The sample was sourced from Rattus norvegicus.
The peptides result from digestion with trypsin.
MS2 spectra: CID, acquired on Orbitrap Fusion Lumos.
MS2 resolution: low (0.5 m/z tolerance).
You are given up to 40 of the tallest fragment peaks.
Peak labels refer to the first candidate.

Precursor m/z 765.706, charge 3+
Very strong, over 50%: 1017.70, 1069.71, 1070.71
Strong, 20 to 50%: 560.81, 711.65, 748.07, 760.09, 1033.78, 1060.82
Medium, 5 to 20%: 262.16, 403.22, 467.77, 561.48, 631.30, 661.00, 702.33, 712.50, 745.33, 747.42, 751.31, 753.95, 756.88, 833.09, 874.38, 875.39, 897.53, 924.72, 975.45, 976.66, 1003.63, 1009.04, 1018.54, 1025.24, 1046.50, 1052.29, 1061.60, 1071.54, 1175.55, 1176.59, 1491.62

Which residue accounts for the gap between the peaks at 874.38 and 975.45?
The step is 101.07; threonine (T) has residue mass 101.05 and matches it.

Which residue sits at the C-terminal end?
Arginine, i.e. R.

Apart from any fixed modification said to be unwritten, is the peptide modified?
Reportable modification: yes; a TMT 6/10/11-plex tag on the N-terminus and a TMT 6/10/11-plex tag on K13.

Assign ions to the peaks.
- 262.16: y2 +SR
- 467.77: y6²⁺
- 560.81: y8²⁺ +GE
- 661.00: y10²⁺ +AE
- 711.65: y11²⁺ +T
- 833.09: y13²⁺ +NE
- 897.53: y14²⁺ +E
- 976.66: y16²⁺ +SA
- 631.30: b4
- 745.33: b5 +N
- 874.38: b6 +E
- 975.45: b7 +T
- 1046.50: b8 +A
- 1175.55: b9 +E
- 924.72: b13²⁺
- 1017.70: b15²⁺ +GE
- 1060.82: b16²⁺ +S
- 702.33: y11-H2O²⁺
- 403.22: a2 or y5²⁺
- 760.09: precursor-H2O³⁺
- 875.39: b6 13C
- 1176.59: b9 13C

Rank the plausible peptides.
[TMT6plex]-NSAENETAEGEEK[TMT6plex]GESR
Confidence: confident

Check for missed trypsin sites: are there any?
n = 1; after K13.

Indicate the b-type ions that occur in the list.
b4, b5, b6, b7, b8, b9, b13, b15 and b16.

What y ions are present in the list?
y2, y6, y8, y10, y11, y13, y14 and y16.

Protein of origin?
Non-muscle caldesmon (Cald1, Q62736), residues 134 to 150.